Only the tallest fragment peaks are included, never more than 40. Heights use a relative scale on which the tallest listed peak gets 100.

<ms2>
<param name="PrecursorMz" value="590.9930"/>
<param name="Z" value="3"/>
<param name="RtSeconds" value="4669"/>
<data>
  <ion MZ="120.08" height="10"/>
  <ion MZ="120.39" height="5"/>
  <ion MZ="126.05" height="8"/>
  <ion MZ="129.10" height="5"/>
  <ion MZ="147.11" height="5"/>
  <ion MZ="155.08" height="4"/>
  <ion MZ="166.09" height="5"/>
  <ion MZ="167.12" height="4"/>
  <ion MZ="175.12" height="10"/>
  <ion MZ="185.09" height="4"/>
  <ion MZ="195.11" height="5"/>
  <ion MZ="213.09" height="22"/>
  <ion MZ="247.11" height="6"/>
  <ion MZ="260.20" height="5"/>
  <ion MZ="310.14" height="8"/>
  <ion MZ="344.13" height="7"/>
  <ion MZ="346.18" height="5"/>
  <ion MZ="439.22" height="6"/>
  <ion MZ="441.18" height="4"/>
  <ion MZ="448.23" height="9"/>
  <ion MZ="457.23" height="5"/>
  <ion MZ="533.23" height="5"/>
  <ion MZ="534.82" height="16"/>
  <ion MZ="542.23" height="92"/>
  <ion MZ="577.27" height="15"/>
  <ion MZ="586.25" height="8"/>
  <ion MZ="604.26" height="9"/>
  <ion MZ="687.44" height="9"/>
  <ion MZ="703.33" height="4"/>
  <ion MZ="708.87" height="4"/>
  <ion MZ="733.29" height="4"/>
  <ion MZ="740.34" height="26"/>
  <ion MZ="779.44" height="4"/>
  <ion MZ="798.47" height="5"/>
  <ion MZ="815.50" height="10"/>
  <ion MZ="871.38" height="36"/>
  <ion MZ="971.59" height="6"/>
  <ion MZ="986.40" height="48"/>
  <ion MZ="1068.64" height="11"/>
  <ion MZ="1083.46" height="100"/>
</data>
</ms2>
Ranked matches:
1) EEVVM(+15.99)VPGVQNSLLLK - 99%
Modifications: oxidation on M5
Formula: C78H135N19O25S
Mass error: -1.4 ppm
Matched intensity: 19%
Bonds covered: 8 of 15
Protein: Collagen alpha-1(XIV) chain (Col14a1, A6HRH1)
Taxon: Rattus norvegicus
Residues the ladder does not order: E1-V4, G8-V9, N11-L14
Annotation:
ion	m/z
y10++	534.82
y10	1068.64
y7	815.50
b5	604.26
y6	687.44
b5-H2O	586.25
b4-H2O	439.22
y9	971.59
y1-H2O	129.10
y7-NH3	798.47
y2	260.20
b4	457.23
y1	147.11
b6	703.33

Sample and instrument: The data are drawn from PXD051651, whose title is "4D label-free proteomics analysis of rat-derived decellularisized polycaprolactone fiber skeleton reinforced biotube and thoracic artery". The sample was obtained from Rattus norvegicus. Recorded for this sample: material: decellularized polycaprolactone fiber reinforced biotube. Digestion was done with trypsin. Mass spectrometer Orbitrap Fusion, fragmentation HCD.